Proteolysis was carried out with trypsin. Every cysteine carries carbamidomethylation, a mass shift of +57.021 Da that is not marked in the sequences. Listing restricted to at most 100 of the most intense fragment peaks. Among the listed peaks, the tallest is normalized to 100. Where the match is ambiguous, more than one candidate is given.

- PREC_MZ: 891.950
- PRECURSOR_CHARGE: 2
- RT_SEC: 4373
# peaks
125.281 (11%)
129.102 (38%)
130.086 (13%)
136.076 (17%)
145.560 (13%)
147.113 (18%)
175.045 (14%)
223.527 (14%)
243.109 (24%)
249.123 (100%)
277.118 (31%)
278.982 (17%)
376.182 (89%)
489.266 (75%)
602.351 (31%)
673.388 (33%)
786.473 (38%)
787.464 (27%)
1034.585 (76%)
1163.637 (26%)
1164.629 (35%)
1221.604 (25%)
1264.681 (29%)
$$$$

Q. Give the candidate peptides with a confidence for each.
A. FEQNTETFLALLNDK
Conf.: 99%

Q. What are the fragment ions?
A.
m/z 129.102: y1-H2O
m/z 130.086: y1-NH3
m/z 147.113: y1
m/z 243.109: internal QN
m/z 249.123: a2
m/z 277.118: b2
m/z 376.182: y3
m/z 489.266: y4
m/z 602.351: y5
m/z 673.388: y6
m/z 786.473: y7
m/z 787.464: y7 isotope
m/z 1034.585: y9
m/z 1163.637: y10
m/z 1164.629: y10 isotope
m/z 1264.681: y11

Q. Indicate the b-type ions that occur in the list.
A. b2.

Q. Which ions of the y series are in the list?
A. y1, y3, y4, y5, y6, y7, y9, y10 and y11.

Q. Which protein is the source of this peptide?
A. Transporter substrate-binding domain-containing protein (F7218_05545, A0A0K9MTS5, Helicobacter pylori), residues 177 to 191.